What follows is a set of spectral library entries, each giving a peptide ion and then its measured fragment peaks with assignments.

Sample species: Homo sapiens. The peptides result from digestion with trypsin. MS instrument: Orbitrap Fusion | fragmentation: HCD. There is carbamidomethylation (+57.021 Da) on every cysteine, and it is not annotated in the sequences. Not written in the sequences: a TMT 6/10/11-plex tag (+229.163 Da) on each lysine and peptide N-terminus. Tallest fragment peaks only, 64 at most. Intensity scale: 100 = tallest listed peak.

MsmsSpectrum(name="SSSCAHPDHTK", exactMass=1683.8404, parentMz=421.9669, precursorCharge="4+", ions=[(133.043,40,"imm(C(cam))"),(136.075,6),(158.092,6),(175.118,44),(181.108,8,"AH-CO internal"),(192.076,9),(209.103,16,"AH internal"),(213.087,8,"PD internal"),(225.098,7,"DH-CO internal"),(226.270,16),(230.170,57,"cleaved tag"),(235.119,10,"HP internal"),(248.180,28),(253.092,11,"DH internal"),(255.145,12),(271.643,9),(272.171,100),(277.168,34),(298.689,38,"y3-H2O(2+)"),(307.692,17,"y3(2+)"),(309.165,24),(312.686,41),(317.201,11,"b1"),(326.683,9),(332.136,12),(344.684,27),(347.196,6),(350.146,8,"HPD internal"),(356.203,12,"y4-H2O(2+)"),(358.687,8),(365.207,8,"y4(2+)"),(376.276,65,"y1"),(394.185,16),(395.722,12),(404.233,27,"b2"),(404.727,20,"y5-H2O(2+)"),(407.253,44),(408.269,9),(413.732,16,"y5(2+)"),(416.201,26),(430.198,17,"b6(2+)"),(442.252,7),(459.312,10,"y2-H2O"),(463.271,10,"a3"),(473.253,19,"b3-H2O"),(477.323,62,"y2"),(482.264,6,"y6(2+)"),(487.308,8),(491.263,36,"b3"),(492.274,6),(508.292,10),(536.240,28,"b8(2+)"),(560.291,19),(596.364,10,"y3-H2O"),(614.382,16,"y3"),(623.299,23,"a4"),(651.297,37,"b4"),(659.385,6),(694.339,24,"a5"),(722.333,49,"b5"),(808.454,6,"y5-H2O"),(826.459,14,"y5"),(831.400,9,"a6"),(859.389,6,"b6")])
Conf.: 99%

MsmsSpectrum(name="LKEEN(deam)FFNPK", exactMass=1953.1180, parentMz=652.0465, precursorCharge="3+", ions=[(120.081,26,"imm(F)"),(136.076,8),(158.092,6),(173.150,7),(175.118,21),(175.156,6),(188.159,8),(226.251,6),(226.282,12),(230.170,100,"cleaved tag"),(245.124,6),(248.181,6),(315.259,12,"a1"),(316.203,8),(317.204,9),(343.253,21,"b1"),(376.275,33,"y1"),(401.282,9),(409.221,18),(412.740,9),(415.280,8,"b3(2+)"),(448.275,18),(456.336,8),(465.802,9),(473.328,68,"y2"),(479.798,10,"b4(2+)"),(488.314,5),(488.806,19),(501.321,11),(522.807,21),(527.336,7),(536.816,7),(537.315,100,"b5(2+)"),(566.324,15),(580.836,9),(587.371,12,"y3"),(594.835,31),(610.851,11,"b6(2+)"),(615.358,5),(620.405,6),(634.375,8),(637.377,7),(684.381,5,"b7(2+)"),(734.440,8,"y4"),(741.406,7,"b8(2+)"),(814.455,5),(881.507,35,"y5"),(892.498,9),(893.496,17),(898.495,6),(899.004,14),(915.494,6),(916.500,15),(918.505,10),(919.504,10),(927.538,8),(959.471,7),(1072.571,8),(1073.627,11,"b5"),(1074.617,5),(1143.590,6),(1144.581,16),(1146.595,16),(1147.582,10)])
Conf.: 99%

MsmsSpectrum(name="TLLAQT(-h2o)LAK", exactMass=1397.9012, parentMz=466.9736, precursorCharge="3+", ions=[(120.080,56),(124.075,6),(124.112,6),(136.075,14),(141.138,9),(155.116,6),(167.081,9),(169.133,15,"T(-h2o)L-CO internal"),(183.112,13),(183.148,6),(185.091,18),(187.143,6),(188.159,5),(197.127,8,"T(-h2o)L internal"),(212.102,8,"QT(-h2o) internal"),(226.155,10),(226.280,9),(230.170,78,"cleaved tag"),(242.114,11),(248.180,8),(252.170,11),(264.155,35),(280.164,25),(293.709,5),(297.192,6),(312.681,8),(316.529,8),(331.216,38,"b1"),(365.240,24),(367.229,12),(376.275,93,"y1"),(377.288,10),(388.215,10),(416.307,13,"a2"),(426.293,5,"b2-H2O"),(430.248,60),(440.302,6),(444.301,99,"b2"),(447.312,100,"y2"),(454.294,8),(457.294,6),(462.258,6),(462.806,5),(474.294,8),(476.270,35),(504.262,6),(507.314,14),(527.301,22),(529.391,13,"a3"),(530.297,22),(557.385,91,"b3"),(560.396,15,"y3"),(586.374,8),(589.352,18),(595.818,14),(628.422,46,"b4"),(636.363,6),(645.447,10),(660.339,10),(726.474,7),(754.465,11,"y5-NH3"),(756.481,9,"b5"),(792.487,6),(796.493,8)])
Conf.: 90%